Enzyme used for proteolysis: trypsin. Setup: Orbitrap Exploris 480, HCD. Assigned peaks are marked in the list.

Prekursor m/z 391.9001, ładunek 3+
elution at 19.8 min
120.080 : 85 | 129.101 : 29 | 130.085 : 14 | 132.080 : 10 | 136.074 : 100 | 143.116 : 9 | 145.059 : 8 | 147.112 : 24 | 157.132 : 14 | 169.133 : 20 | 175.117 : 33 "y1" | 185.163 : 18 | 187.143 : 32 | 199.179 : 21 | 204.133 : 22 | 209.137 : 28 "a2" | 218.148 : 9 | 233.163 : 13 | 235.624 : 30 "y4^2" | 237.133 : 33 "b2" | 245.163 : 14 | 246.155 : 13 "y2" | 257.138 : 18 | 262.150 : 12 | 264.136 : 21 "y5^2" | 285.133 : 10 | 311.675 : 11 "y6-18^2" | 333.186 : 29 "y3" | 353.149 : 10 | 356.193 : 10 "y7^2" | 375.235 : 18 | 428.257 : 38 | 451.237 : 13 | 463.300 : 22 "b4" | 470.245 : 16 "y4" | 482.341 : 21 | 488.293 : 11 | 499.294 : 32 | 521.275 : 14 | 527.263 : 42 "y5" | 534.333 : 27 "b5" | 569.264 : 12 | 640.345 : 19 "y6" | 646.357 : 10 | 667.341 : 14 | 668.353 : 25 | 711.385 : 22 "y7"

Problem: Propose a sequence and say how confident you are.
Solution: HVILALGHSAR (99%)

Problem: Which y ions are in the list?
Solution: y1, y2, y3, y4, y5, y6 and y7.

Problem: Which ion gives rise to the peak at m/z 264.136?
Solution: The signal at m/z 264.136 is annotated y5^2: the last 5 residues (GHSAR), charge 2+.

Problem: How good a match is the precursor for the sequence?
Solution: The m/z should be 391.8999 in theory, so the error is +0.5 ppm.

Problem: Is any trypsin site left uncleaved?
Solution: Missed cleavages: none.